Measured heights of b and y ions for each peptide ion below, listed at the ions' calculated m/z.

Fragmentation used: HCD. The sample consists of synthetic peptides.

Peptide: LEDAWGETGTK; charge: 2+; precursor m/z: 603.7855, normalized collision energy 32
147.113; 43 y1
243.134; 558 b2
248.160; 38 y2
305.182; 118 y3
358.161; 446 b3
389.690; 25 y7++
406.230; 295 y4
425.209; 4 y8++
429.198; 100 b4
535.272; 83 y5
592.294; 811 y6
615.277; 34 b5
672.299; 6 b6
778.373; 618 y7
801.341; 4 b7
849.410; 305 y8
902.389; 3 b8
964.437; 999 y9
1093.480; 232 y10

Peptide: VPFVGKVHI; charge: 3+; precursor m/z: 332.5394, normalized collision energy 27
132.102; 124 y1
197.128; 39 b2
269.161; 997 y2
277.176; 13 y5++
326.711; 61 y6++
344.197; 150 b3
368.229; 277 y3
400.245; 251 y7++
448.771; 683 y8++
496.324; 78 y4
553.346; 822 y5
628.382; 43 b6
652.414; 999 y6
799.482; 693 y7

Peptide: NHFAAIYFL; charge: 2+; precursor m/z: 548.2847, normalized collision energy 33
132.102; 205 y1
252.109; 276 b2
279.170; 496 y2
399.178; 234 b3
470.215; 257 b4
541.252; 828 b5
654.336; 999 b6
817.399; 501 b7
964.468; 32 b8

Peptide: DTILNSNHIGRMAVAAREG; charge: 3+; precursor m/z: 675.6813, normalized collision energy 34
217.082; 315 b2
330.166; 125 b3
361.183; 16 y3
432.220; 18 y4
443.250; 21 b4
480.756; 17 y9++
503.257; 53 y5
509.267; 170 y10++
565.809; 108 y11++
602.326; 49 y6
611.320; 27 b11++
634.338; 127 y12++
673.363; 63 y7
691.359; 123 y13++
734.875; 372 y14++
791.897; 999 y15++
804.403; 44 y8
848.439; 979 y16++
895.427; 13 b8
904.981; 203 y17++

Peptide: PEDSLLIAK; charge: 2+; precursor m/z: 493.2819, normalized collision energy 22
147.113; 157 y1
218.150; 262 y2
227.103; 527 b2
331.234; 91 y3
342.130; 158 b3
429.162; 38 b4
444.318; 61 y4
542.246; 66 b5
557.402; 43 y5
644.434; 141 y6
655.330; 217 b6
759.461; 999 y7
768.414; 131 b7
839.451; 81 b8
888.504; 569 y8

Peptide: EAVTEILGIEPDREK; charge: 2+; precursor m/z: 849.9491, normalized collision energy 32
147.113; 29 y1
201.087; 236 b2
300.155; 135 b3
401.203; 100 b4
432.257; 139 y3
528.788; 26 y9++
530.246; 244 b5
585.330; 31 y10++
643.330; 205 b6
644.336; 441 y5
649.851; 33 y11++
700.375; 148 y12++
749.909; 73 y13++
756.414; 47 b7
773.379; 316 y6
785.428; 33 y14++
813.435; 49 b8
886.463; 142 y7
943.484; 999 y8
1055.562; 11 b10
1056.568; 694 y9
1169.652; 271 y10
1298.695; 155 y11
1399.743; 186 y12
1498.811; 31 y13
1552.785; 22 b14

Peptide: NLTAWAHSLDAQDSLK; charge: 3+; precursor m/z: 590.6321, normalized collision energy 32
147.113; 165 y1
228.134; 321 b2
260.197; 59 y2
329.182; 53 b3
347.229; 179 y3
388.693; 14 y7++
462.256; 84 y4
557.280; 470 y10++
590.314; 111 y5
590.791; 15 b11++
592.799; 262 y11++
661.352; 212 y6
685.839; 371 y12++
721.357; 390 y13++
771.881; 999 y14++
776.378; 229 y7
828.423; 44 y15++
889.463; 177 y8
976.495; 495 y9
1113.553; 289 y10
1184.591; 144 y11
1370.670; 23 y12

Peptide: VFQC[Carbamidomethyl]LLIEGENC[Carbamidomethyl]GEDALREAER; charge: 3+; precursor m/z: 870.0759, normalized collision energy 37
175.119; 999 y1
247.144; 228 b2
375.199; 464 y3
375.203; 464 b3
422.735; 499 y7++
504.241; 311 y4
710.318; 330 y12++
803.350; 561 y14++
844.464; 501 y7
867.871; 742 y15++
924.413; 864 y16++
980.955; 432 y17++
1117.512; 390 y19++
1117.514; 390 b19++